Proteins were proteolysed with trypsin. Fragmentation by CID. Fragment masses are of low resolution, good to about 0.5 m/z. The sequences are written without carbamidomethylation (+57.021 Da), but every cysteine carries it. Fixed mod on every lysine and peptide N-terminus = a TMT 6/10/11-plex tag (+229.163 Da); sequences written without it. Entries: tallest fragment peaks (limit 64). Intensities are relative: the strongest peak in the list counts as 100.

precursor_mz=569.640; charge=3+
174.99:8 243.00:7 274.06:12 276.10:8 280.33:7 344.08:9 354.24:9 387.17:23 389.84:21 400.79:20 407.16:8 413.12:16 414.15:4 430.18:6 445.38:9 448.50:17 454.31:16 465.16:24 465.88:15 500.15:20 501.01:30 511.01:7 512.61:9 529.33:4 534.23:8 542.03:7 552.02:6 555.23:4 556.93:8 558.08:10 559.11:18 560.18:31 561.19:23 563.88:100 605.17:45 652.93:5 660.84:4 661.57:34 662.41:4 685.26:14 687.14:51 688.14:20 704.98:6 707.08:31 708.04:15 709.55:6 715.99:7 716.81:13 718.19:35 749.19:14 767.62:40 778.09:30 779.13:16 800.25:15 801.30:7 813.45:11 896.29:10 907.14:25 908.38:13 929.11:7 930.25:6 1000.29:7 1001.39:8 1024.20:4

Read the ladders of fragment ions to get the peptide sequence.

The precursor is at m/z 569.640, its charge is 3+, and its neutral mass is 1705.898 Da.

y-ion ladder, read starting at the C-terminus, from H2O plus a proton (19.018):
y1 174.99: +155.97 = R
y2 276.10: +101.11 = T
y3 413.12: +137.02 = H
y4 560.18: +147.06 = F
y5 707.08: +146.90 = F
y6 778.09: +71.01 = A
y7 907.14: +129.05 = E
Step from the final y ion to the whole peptide (MH+): 799.77 = an unread stretch

b series from the N-terminal end, starting value H+ (1.007):
b2 430.18: +429.17 = a gap, perhaps A + E, or L/I + S, or T + V, after taking off the terminal +229.16
b3 559.11: +128.93 = E
b4 687.14: +128.03 = Q
b5 800.25: +113.11 = L/I
b6 929.11: +128.86 = E
b7 1000.29: +71.18 = A

The steps fix [429.17 Da]EQLEAFFHTR, where a mass stands for residues that they leave open. L stands for leucine or isoleucine, which have the same mass.

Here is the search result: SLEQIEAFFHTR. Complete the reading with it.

Gap 429.17 -> [TMT6plex]-SL (429.279)
Total: 1705.899 Da calculated, 1705.898 Da from the precursor.

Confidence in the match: 0.99
Annotation: 174.99 (y1), 276.10 (y2), 354.24 (y5++), 389.84 (y6++), 413.12 (y3), 414.15 (y3 M+1), 430.18 (b2), 454.31 (y7++), 465.16 (b6++), 501.01 (b7++), 542.03 (y4-H2O), 559.11 (b3), 560.18 (y4), 563.88 (prec-H2O+++), 687.14 (b4), 688.14 (b4 M+1), 707.08 (y5), 708.04 (y5 M+1), 716.81 (b10++), 778.09 (y6), 779.13 (y6 M+1), 800.25 (b5), 801.30 (b5 M+1), 907.14 (y7), 929.11 (b6), 1000.29 (b7)